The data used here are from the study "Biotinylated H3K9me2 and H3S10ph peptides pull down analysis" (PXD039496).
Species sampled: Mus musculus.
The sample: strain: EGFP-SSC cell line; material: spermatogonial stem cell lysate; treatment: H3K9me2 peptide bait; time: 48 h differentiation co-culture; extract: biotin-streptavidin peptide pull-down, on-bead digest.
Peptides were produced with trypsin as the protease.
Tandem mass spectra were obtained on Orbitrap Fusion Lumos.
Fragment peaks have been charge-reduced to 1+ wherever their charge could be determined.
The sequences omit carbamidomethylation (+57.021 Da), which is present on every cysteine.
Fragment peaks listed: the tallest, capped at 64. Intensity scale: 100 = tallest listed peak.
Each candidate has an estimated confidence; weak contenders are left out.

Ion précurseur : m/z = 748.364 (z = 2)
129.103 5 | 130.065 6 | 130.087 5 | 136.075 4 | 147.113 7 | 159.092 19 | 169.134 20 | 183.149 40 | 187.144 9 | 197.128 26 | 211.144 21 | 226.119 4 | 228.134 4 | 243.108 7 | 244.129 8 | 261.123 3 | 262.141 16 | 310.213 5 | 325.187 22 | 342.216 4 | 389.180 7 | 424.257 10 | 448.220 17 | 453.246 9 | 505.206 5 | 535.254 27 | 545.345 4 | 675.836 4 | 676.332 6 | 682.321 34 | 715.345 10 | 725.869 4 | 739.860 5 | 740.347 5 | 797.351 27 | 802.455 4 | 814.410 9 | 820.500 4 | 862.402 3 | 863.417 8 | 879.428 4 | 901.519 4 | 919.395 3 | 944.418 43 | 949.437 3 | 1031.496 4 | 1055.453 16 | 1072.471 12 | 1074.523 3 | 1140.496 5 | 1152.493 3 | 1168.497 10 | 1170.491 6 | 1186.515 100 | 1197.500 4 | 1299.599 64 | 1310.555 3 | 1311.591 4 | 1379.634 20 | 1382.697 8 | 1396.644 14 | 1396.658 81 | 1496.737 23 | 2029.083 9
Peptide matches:
#1 VPLNQFDFSWS(fo)K (prob. 90%)
Theoretical neutral mass: 1494.7143 Da
Intensity explained: 80%
Bonds covered: 11 of 11
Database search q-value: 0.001
From protein: ATP-dependent RNA helicase DDX18 (Ddx18, Q8K363)
Observed mass: 1494.713 Da
Residues the ladder does not order: none
Fragment matches: 129.103 is y1-18; 130.087 is y1-17; 147.113 is y1; 159.092 is imm W; 169.134 is a2; 183.149 is int(PL-28); 197.128 is b2; 211.144 is int(PL); 228.134 is int(LN); 243.108 is int(NQ); 244.129 is y2-18; 262.141 is y2; 310.213 is b3; 325.187 is int(PLN); 424.257 is b4; 448.220 is y3; 453.246 is int(PLNQ); 505.206 is int(NQFD); 535.254 is y4; 682.321 is y5; 715.345 is int(PLNQFD); 739.860 is parent-17(2+); 797.351 is y6; 814.410 is b7; 944.418 is y7; 1031.496 is b9-17; 1055.453 is y8-17; 1072.471 is y8; 1168.497 is y9-18; 1186.515 is y9; 1299.599 is y10; 1379.634 is y11-17; 1396.658 is y11